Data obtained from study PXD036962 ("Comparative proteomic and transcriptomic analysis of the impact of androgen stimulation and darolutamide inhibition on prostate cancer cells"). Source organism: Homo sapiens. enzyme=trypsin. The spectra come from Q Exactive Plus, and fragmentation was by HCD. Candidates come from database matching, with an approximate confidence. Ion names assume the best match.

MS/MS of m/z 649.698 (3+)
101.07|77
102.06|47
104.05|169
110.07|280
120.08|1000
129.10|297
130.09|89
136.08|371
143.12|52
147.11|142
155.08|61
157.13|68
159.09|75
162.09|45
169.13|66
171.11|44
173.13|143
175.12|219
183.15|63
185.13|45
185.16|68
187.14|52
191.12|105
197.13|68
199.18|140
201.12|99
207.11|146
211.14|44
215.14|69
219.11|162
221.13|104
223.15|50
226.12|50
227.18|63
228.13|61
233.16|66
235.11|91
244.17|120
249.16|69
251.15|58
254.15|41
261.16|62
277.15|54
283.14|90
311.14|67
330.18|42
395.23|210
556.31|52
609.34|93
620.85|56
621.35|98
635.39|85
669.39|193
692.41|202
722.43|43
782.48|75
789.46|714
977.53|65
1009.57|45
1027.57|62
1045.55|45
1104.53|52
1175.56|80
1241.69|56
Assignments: 175.12: y1; 635.39: y5; 692.41: y6; 789.46: y7; 395.23: y7^2+; 977.53: y9; 556.31: b5; 669.39: b6; 782.48: b7; 1027.57: b10; 1009.57: b10-H2O; 155.08: internal PG; 173.13: internal LS-CO; 199.18: internal LL-CO; 201.12: internal LS; 207.11: internal SF-CO; 227.18: internal LL; 233.16: internal FL-CO; 235.11: internal SF; 261.16: internal FL; 102.06: imm(E); 104.05: imm(M); 120.08: imm(F)
Candidate peptides:
* KANELLLSTGMPGSFLIR (0.99)
Formula: C87H147N23O25S
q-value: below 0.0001
Protein match: SH2 domain-containing protein 4A (SH2D4A, Q9H788)
Species: Homo sapiens
Residues the ladder does not order: K1-L5, S8-T9, S14-I17